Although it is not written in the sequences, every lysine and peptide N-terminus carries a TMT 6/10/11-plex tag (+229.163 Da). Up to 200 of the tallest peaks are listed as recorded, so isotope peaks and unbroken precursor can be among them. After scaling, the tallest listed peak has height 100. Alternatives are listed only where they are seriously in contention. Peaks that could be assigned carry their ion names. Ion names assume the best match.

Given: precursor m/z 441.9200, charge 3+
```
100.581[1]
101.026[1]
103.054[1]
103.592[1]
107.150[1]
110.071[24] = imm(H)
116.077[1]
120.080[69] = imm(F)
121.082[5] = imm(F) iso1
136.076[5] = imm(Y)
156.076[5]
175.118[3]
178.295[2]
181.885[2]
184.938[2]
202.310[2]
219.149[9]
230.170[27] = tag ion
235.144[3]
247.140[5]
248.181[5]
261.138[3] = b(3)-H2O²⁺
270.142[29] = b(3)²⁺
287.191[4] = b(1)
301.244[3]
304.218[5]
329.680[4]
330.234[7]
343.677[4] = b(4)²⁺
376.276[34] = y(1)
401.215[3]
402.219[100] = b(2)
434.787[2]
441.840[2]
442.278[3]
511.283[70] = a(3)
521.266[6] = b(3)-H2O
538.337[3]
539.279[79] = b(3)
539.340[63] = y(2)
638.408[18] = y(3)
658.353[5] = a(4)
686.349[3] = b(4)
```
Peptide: GDHFVYK
Chance of being right: 99%
Formula: C57[13C]8H96N12[15N]2O15 | Calculated monoisotopic mass: 1322.7389 Da | Precursor mass error: -0.5 ppm | Cleavages seen: 6 of 6 | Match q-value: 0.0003 | Protein match: Pleckstrin homology and RhoGEF domain containing G3 (PLEKHG3, A0A8P0T076) | Position in protein: 354-360 | Organism: Canis lupus | Measured neutral mass: 1322.738 Da

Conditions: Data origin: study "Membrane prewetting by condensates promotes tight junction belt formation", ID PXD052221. The sample under study is from Canis lupus familiaris. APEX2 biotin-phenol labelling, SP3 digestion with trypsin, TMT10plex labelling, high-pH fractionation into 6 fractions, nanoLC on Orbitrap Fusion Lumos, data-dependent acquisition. Sample details: strain: MDCK-II. Digestion enzyme: trypsin. Data acquired on Orbitrap Fusion Lumos.